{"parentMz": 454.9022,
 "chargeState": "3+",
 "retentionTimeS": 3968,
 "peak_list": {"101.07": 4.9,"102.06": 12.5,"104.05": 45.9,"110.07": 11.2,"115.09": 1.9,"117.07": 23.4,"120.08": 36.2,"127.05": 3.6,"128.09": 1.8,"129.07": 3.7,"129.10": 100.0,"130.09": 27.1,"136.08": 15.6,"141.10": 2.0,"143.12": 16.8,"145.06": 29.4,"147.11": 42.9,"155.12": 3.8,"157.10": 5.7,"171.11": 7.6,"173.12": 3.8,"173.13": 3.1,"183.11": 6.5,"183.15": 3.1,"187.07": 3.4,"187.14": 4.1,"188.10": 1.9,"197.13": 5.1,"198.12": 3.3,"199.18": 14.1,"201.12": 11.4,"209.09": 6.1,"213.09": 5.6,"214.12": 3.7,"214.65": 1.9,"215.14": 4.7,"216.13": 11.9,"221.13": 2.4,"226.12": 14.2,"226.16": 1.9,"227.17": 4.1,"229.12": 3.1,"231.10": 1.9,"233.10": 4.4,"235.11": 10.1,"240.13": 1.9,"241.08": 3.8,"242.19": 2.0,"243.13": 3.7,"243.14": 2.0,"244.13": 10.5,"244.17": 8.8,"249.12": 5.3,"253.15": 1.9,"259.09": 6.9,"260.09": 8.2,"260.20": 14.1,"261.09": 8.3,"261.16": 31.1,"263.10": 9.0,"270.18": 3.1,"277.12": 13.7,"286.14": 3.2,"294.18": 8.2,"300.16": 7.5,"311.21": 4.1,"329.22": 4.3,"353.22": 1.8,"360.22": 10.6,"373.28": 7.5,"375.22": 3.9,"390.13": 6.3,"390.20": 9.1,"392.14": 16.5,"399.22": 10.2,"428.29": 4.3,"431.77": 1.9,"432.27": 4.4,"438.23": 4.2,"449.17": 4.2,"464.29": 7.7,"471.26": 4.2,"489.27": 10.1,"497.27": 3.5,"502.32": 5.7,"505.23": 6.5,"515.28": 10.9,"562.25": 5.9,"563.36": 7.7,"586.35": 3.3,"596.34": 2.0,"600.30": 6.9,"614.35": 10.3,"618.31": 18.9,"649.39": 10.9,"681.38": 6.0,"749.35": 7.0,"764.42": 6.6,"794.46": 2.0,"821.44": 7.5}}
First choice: SKLGEVMEEVNK [0.99]
Mods: none
Formula: C57H99N15O21S
Mass error: -0.9 ppm
Intensity explained: 45%
Bonds covered: 9 of 11
Source protein: Shootin-1 (Shtn1, Q8K2Q9)
Species: Mus musculus
Precursor neutral mass: 1361.685 Da
Residues the ladder does not order: S1-K2, G4-E5
Peak annotations: 147.11 y1 +K; 261.16 y2 +N; 360.22 y3 +V; 489.27 y4 +E; 618.31 y5 +E; 749.35 y6 +M; 216.13 b2 +SK; 329.22 b3 +L; 515.28 b5 +GE; 614.35 b6 +V; 129.10 y1-H2O; 130.09 y1-NH3; 243.14 y2-H2O; 244.13 y2-NH3; 471.26 y4-H2O; 600.30 y5-H2O; 198.12 b2-H2O; 311.21 b3-H2O; 497.27 b5-H2O; 596.34 b6-H2O; 586.35 a6; 286.14 internal GEV; 300.16 internal LGE; 390.13 internal MEE; 399.22 internal LGEV; 102.06 immonium E; 104.05 immonium M
Looks chimeric with: SGDFELIK (2+, m/z 454.74): 145.06 b2; 260.09 b3; 260.20 y2; 373.28 y3; 502.32 y4; 649.39 y5; 764.42 y6; 821.44 y7

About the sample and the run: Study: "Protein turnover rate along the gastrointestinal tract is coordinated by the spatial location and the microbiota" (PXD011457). Organism(s): Mus musculus. The sample: fraction: SAX fraction pH 11. The proteins underwent trypsin digestion. Fragmented by HCD.